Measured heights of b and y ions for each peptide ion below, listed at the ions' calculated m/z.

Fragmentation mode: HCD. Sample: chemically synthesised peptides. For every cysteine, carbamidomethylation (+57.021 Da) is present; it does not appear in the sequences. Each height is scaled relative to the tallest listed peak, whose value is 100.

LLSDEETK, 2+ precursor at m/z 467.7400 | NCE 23
147.113 3 y1
227.175 35 b2
248.160 3 y2
314.207 2 b3
411.198 3 y7²⁺
506.246 3 y4
621.273 4 y5
708.305 100 y6
821.389 18 y7

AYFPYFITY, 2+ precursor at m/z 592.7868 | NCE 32
182.081 100 y1
235.108 41 b2
283.129 72 y2
479.229 9 b4
642.292 12 b5
789.361 10 b6

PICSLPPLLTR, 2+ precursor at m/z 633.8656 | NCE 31
175.119 2 y1
211.144 16 b2
276.167 2 y2
348.724 4 y6²⁺
371.175 14 b3
389.251 1 y3
458.207 12 b4
528.797 2 y9²⁺
571.291 4 b5
585.339 1 y10²⁺
599.388 6 y5
668.344 1 b6
696.440 100 y6
809.524 10 y7
896.556 27 y8
1056.587 59 y9
1169.671 5 y10

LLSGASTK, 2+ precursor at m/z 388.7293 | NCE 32
147.113 31 y1
227.175 10 b2
248.160 19 y2
335.193 21 y3
406.230 6 y4
463.251 15 y5
550.283 100 y6
663.367 23 y7

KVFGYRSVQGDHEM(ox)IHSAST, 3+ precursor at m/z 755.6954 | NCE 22
207.098 18 y2
228.171 19 b2
365.167 11 y4
502.226 14 y5
619.320 37 b11²⁺
752.371 15 b13²⁺
882.430 37 b15²⁺
950.960 51 b16²⁺
994.476 13 b17²⁺
1019.458 100 y18²⁺
1028.447 18 y9
1068.992 47 y19²⁺

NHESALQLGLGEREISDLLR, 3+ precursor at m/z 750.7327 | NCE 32
175.119 21 y1
252.109 61 b2
381.152 22 b3
401.287 28 y3
679.375 16 y12²⁺
735.917 11 y13²⁺
799.947 16 y14²⁺
856.489 12 y15²⁺
892.007 17 y16²⁺
925.456 8 b17²⁺
935.523 82 y17²⁺
1000.045 100 y18²⁺

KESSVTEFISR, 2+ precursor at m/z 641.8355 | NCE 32
175.119 9 y1
258.145 14 b2
262.151 7 y2
345.177 7 b3
375.235 4 y3
432.209 2 b4
513.267 4 y9²⁺
522.303 15 y4
531.277 6 b5
632.325 2 b6
651.346 12 y5
752.394 45 y6
761.368 3 b7
851.462 16 y7
908.436 2 b8
938.494 23 y8
1021.520 2 b9
1025.526 100 y9
1108.552 1 b10
1154.569 65 y10

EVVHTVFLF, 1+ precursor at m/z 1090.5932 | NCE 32
229.118 6 b2
465.246 64 b4
566.293 100 b5
665.362 45 b6
763.414 24 y6
812.430 69 b7
925.514 22 b8

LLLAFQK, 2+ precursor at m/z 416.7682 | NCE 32
147.113 15 y1
227.175 53 b2
275.171 29 y2
340.259 2 b3
422.240 45 y3
493.277 52 y4
606.361 100 y5
719.445 26 y6

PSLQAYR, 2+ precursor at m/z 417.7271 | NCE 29
175.119 28 y1
185.092 33 b2
298.176 4 b3
338.182 7 y2
409.219 24 y3
537.278 34 y4
650.362 54 y5
737.394 100 y6

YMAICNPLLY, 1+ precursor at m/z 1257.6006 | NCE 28
295.111 15 b2
295.165 18 y2
366.148 57 b3
479.232 24 b4
505.302 100 y4
619.345 23 y5
639.263 18 b5
753.306 52 b6
779.376 14 y6
850.359 39 b7
963.443 81 b8
1076.527 43 b9

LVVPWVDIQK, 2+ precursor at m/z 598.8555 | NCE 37
147.113 6 y1
213.160 100 b2
275.171 9 y2
312.228 3 b3
388.255 12 y3
394.719 1 y6²⁺
409.281 1 b4
443.245 32 y7²⁺
492.779 1 y8²⁺
503.282 19 y4
602.351 25 y5
788.430 20 y6
885.483 38 y7
984.551 5 y8
1083.620 1 y9